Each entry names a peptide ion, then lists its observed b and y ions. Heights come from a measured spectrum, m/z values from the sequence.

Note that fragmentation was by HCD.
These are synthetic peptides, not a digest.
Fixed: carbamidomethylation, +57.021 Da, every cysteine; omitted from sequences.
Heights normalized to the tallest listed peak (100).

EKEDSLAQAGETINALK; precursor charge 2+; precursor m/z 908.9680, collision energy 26
147.113, int 19 = y1
258.145, int 11 = b2
260.197, int 23 = y2
331.234, int 19 = y3
387.187, int 27 = b3
445.277, int 37 = y4
502.214, int 31 = b4
558.361, int 10 = y5
589.246, int 14 = b5
659.409, int 25 = y6
702.330, int 32 = b6
743.855, int 3 = b14++
773.368, int 38 = b7
779.373, int 24 = b15++
780.399, int 6 = y15++
788.451, int 8 = y7
835.915, int 15 = b16++
844.447, int 26 = y16++
845.473, int 97 = y8
901.426, int 46 = b8
916.510, int 100 = y9
972.463, int 37 = b9
1029.485, int 2 = b10
1044.568, int 68 = y10
1115.605, int 97 = y11
1158.527, int 13 = b11
1228.690, int 24 = y12
1259.575, int 5 = b12
1315.722, int 27 = y13
1372.659, int 10 = b13
1430.749, int 17 = y14
1486.702, int 2 = b14
1557.739, int 5 = b15
1559.791, int 16 = y15
1670.823, int 5 = b16

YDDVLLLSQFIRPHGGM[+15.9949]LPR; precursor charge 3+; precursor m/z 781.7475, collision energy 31
175.119, int 11 = y1
279.098, int 17 = b2
394.124, int 85 = b3
440.727, int 2 = y8++
493.193, int 27 = b4
518.777, int 10 = y9++
575.319, int 7 = y10++
606.277, int 20 = b5
648.853, int 10 = y11++
712.883, int 20 = y12++
719.361, int 11 = b6
756.399, int 93 = y13++
780.925, int 29 = b13++
812.941, int 92 = y14++
832.445, int 5 = b7
869.483, int 100 = y15++
880.446, int 7 = y8
926.025, int 72 = y16++
975.559, int 12 = y17++
1033.072, int 14 = y18++
1090.586, int 8 = y19++

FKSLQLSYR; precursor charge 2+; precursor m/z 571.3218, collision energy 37
175.119, int 10 = y1
276.171, int 11 = b2
338.182, int 2 = y2
363.203, int 5 = b3
425.214, int 7 = y3
476.287, int 1 = b4
497.788, int 8 = y8++
538.298, int 12 = y4
666.357, int 17 = y5
779.441, int 20 = y6
866.473, int 100 = y7
994.568, int 4 = y8

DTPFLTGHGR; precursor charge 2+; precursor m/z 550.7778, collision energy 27
175.119, int 1 = y1
217.082, int 6 = b2
232.140, int 2 = y2
314.135, int 1 = b3
320.680, int 1 = y6++
369.199, int 2 = y3
394.214, int 2 = y7++
426.221, int 8 = y4
442.741, int 100 = y8++
461.203, int 3 = b4
493.264, int 5 = y9++
527.268, int 21 = y5
574.287, int 2 = b5
640.353, int 18 = y6
675.335, int 1 = b6
787.421, int 10 = y7
869.415, int 1 = b8
884.474, int 21 = y8

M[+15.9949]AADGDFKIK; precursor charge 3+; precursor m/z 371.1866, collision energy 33
147.113, int 100 = y1
194.650, int 3 = y3++
219.080, int 21 = b2
260.197, int 91 = y2
268.184, int 76 = y4++
290.117, int 7 = b3
325.697, int 4 = y5++
354.208, int 10 = y6++
388.292, int 71 = y3
405.144, int 3 = b4
411.721, int 10 = y7++
447.240, int 3 = y8++
535.360, int 36 = y4
650.387, int 8 = y5
707.409, int 23 = y6
822.436, int 19 = y7
893.473, int 2 = y8

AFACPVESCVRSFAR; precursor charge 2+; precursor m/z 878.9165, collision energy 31
175.119, int 100 = y1
219.113, int 52 = b2
290.150, int 57 = b3
450.181, int 23 = b4
480.257, int 20 = y4
491.748, int 35 = y8++
654.330, int 44 = y11++
734.345, int 46 = y12++
769.864, int 42 = y13++
843.398, int 22 = y14++
982.489, int 21 = y8
1210.600, int 22 = y10
1277.577, int 19 = b11
1307.652, int 36 = y11

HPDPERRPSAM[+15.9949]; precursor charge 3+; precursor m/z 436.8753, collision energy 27
166.053, int 7 = y1
350.146, int 25 = b3
367.192, int 10 = y6++
480.240, int 83 = y8++
537.753, int 8 = y9++
577.276, int 12 = y5
586.280, int 100 = y10++

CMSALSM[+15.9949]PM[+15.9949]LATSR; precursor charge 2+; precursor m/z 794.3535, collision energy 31
175.119, int 8 = y1
262.151, int 12 = y2
292.078, int 48 = b2
363.199, int 17 = y3
379.110, int 51 = b3
396.208, int 6 = y7++
434.236, int 23 = y4
450.148, int 24 = b4
547.320, int 6 = y5
563.232, int 4 = b5
791.408, int 100 = y7
938.443, int 26 = y8
1025.475, int 68 = y9
1138.559, int 30 = y10
1209.597, int 7 = y11
1296.629, int 26 = y12

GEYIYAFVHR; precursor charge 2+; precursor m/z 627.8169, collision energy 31
175.119, int 20 = y1
187.071, int 19 = b2
312.178, int 9 = y2
350.135, int 67 = b3
396.711, int 6 = y6++
411.246, int 10 = y3
453.253, int 8 = y7++
463.219, int 9 = b4
534.785, int 10 = y8++
558.315, int 22 = y4
599.306, int 2 = y9++
629.352, int 50 = y5
697.319, int 2 = b6
792.415, int 100 = y6
905.499, int 26 = y7
1068.562, int 10 = y8

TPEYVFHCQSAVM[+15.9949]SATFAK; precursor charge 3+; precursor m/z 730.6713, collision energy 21
147.113, int 40 = y1
199.108, int 66 = b2
328.150, int 40 = b3
435.723, int 31 = y8++
471.242, int 33 = y9++
517.724, int 22 = b8++
590.282, int 24 = b5
624.335, int 45 = y6
625.269, int 33 = b10++
658.802, int 29 = y12++
710.322, int 60 = b12++
771.371, int 43 = y7
800.866, int 59 = y14++
850.400, int 45 = y15++
870.439, int 47 = y8
931.932, int 52 = y16++
941.476, int 29 = y9
996.453, int 100 = y17++
1028.508, int 34 = y10

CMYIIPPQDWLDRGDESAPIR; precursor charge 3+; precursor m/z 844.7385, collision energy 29
175.119, int 11 = y1
292.078, int 17 = b2
455.142, int 31 = b3
543.325, int 4 = y5
568.226, int 11 = b4
707.857, int 8 = y12++
844.900, int 100 = b13++
877.926, int 7 = y15++
926.453, int 91 = y16++
982.995, int 22 = y17++
1000.517, int 5 = y9
1039.537, int 13 = y18++
1121.069, int 14 = y19++